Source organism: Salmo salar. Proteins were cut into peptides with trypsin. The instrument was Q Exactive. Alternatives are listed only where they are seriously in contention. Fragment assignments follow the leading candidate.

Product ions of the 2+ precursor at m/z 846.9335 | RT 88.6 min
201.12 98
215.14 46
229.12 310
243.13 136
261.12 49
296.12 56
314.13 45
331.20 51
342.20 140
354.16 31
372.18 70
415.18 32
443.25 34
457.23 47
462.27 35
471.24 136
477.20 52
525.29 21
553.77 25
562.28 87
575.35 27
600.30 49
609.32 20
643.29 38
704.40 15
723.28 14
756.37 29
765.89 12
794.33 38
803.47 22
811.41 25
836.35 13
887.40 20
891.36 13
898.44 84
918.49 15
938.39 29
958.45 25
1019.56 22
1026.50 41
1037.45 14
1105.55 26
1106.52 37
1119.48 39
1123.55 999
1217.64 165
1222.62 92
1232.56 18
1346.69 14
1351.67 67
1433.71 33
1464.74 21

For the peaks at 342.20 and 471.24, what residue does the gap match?
The gap is 129.04, which matches glutamate (E), residue mass 129.04.

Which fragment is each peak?
y6 = 811.41, y7 = 898.44, y8 = 1026.50, y9 = 1123.55, y9^2 = 562.28, y10 = 1222.62, y11 = 1351.67, y12 = 1464.74, b2 = 229.12, b3 = 342.20, b4 = 471.24, y9-H2O = 1105.55, y9-NH3 = 1106.52, y9-NH3^2 = 553.77, a2 = 201.12, a4 = 443.25, internal-EI-CO = 215.14, internal-EI = 243.13, internal-EIE-H2O = 354.16, internal-EIE = 372.18, internal-PQSC[+57.0215]SY = 723.28

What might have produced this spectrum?
VEIEVPQSC[+57.0215]SYILR (confident)
Probably co-isolated: YPSEPTTDVEIMALK/2 at m/z 847.42, with b2 = 261.12, y4 = 462.27, b4 = 477.20, y5 = 575.35, y6 = 704.40, y7 = 803.47, y8 = 918.49, b10 = 1119.48, y11 = 1217.64, b11 = 1232.56, y12 = 1346.69, y13 = 1433.71